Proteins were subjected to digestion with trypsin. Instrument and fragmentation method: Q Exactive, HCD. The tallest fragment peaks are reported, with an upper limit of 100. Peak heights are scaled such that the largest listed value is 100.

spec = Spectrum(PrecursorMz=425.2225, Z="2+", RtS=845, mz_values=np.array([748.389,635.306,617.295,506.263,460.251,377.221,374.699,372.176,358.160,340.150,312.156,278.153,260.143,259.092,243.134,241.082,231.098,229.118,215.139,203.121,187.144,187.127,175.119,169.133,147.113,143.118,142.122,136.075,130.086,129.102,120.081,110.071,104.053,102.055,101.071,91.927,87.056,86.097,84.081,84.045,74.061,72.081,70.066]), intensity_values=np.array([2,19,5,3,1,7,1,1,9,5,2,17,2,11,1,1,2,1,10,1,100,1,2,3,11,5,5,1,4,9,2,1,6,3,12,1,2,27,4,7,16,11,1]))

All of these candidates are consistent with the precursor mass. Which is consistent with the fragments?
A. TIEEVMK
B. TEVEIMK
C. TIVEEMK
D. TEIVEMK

A. How many b and y ions does each candidate match? 8 for A, 5 for B, 6 for C and 6 for D.

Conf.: secure
Fragment assignments:
| m/z | ion |
|---|---|
| 72.081 | imm(V) |
| 74.061 | a1 |
| 84.045 | imm(E-18) |
| 84.081 | imm(K-17) |
| 86.097 | imm(L/I) |
| 102.055 | imm(E) |
| 104.053 | imm(M) |
| 129.102 | y1-18 |
| 130.086 | y1-17 |
| 147.113 | y1 |
| 187.144 | a2 |
| 215.139 | b2 |
| 229.118 | internal EV |
| 231.098 | internal EE-28 |
| 241.082 | internal EE-18 |
| 243.134 | internal IE |
| 259.092 | internal EE |
| 260.143 | y2-18 |
| 278.153 | y2 |
| 340.150 | internal EEV-18 |
| 358.160 | internal EEV |
| 372.176 | internal IEE |
| 374.699 | y6^2 |
| 377.221 | y3 |
| 506.263 | y4 |
| 617.295 | y5-18 |
| 635.306 | y5 |
| 748.389 | y6 |